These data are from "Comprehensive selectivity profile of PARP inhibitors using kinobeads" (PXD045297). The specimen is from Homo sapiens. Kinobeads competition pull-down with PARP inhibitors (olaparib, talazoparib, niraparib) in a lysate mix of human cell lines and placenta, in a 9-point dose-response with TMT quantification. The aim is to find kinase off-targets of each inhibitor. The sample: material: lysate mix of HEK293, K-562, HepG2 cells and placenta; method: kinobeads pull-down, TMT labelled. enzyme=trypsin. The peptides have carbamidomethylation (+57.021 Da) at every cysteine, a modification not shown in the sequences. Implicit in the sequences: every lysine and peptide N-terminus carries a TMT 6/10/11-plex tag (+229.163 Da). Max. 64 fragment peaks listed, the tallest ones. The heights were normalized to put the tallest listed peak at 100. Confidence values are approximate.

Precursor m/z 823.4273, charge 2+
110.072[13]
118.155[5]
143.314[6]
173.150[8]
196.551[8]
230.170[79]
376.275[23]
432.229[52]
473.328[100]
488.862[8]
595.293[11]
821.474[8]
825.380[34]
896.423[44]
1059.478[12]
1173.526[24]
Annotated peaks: 376.275 y1 +K, 473.328 y2 +P, 821.474 y5 +AYN, 432.229 b2 +SD, 595.293 b3 +Y, 825.380 b5 +TE, 896.423 b6 +A, 1059.478 b7 +Y, 1173.526 b8 +N, 230.170 whole tag
Best match: SDYTEAYNPK 99%
Modifications: only the fixed ones; Error: -0.0 ppm; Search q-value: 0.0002; Species: Homo sapiens; Measured neutral mass: 1644.840 Da; Peptide ends: one end was not made by the enzyme